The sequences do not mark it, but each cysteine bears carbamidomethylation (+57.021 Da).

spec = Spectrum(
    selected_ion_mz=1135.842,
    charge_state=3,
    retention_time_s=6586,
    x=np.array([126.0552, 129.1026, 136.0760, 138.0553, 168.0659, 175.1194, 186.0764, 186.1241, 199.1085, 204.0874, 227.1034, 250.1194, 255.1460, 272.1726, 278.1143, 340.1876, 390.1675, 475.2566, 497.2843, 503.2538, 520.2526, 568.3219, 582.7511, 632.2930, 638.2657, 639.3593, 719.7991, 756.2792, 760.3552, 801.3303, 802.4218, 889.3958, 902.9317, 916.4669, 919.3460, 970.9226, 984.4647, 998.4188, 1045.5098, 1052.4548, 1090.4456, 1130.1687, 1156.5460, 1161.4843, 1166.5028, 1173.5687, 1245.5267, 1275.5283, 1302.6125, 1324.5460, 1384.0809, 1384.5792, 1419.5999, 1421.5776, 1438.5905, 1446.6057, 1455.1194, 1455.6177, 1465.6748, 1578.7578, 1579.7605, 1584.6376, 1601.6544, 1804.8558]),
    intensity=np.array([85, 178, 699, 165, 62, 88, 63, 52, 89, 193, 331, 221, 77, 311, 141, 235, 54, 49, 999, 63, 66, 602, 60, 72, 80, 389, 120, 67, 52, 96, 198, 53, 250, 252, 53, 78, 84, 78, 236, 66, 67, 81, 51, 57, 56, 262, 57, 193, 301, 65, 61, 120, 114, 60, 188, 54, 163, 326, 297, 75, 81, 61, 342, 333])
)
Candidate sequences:
1. NYGGKPNEDDGQYYPELYEQENYAAPQPR 99%
Modifications: none
Formula: C150H209N39O53
Calculated monoisotopic mass: 3404.4858 Da
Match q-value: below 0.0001
Taxon: Bombyx mori
Stretches of unproven order: N1-Y2, G3-K5, P6-D10, G11-Q12, P15-E16, P26-Q27
Peaks accounted for:
ion	m/z
Y immonium	136.0760
y1	175.1194
GK internal	186.1241
PE-CO internal	199.1085
PE internal	227.1034
a2	250.1194
y2-NH3	255.1460
y2	272.1726
b2	278.1143
PEL internal	340.1876
YPE internal	390.1675
y4	497.2843
YPEL internal	503.2538
b5	520.2526
y5	568.3219
PELYE internal	632.2930
b12++	638.2657
y6	639.3593
b13++	719.7991
PELYEQ internal	760.3552
b14++	801.3303
y7	802.4218
y15++	902.9317
y8	916.4669
b17++	970.9226
y16++	984.4647
y9	1045.5098
b18++	1052.4548
b10	1090.4456
parent-NH3+++	1130.1687
y10-NH3	1156.5460
y10	1173.5687
b21++	1245.5267
b12	1275.5283
y11	1302.6125
b23++	1384.0809
b23++ M+1	1384.5792
b24++	1419.5999
b13-NH3	1421.5776
b13	1438.5905
b25-NH3++	1446.6057
b25++	1455.1194
b25++ M+1	1455.6177
y12	1465.6748
y13	1578.7578
y13 M+1	1579.7605
b14-NH3	1584.6376
b14	1601.6544
y15	1804.8558

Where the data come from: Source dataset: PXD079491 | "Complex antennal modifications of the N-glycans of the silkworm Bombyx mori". Organism of origin: Bombyx mori. Digestion of the proteins employed trypsin. Recorded with HCD fragmentation (instrument: Q Exactive HF).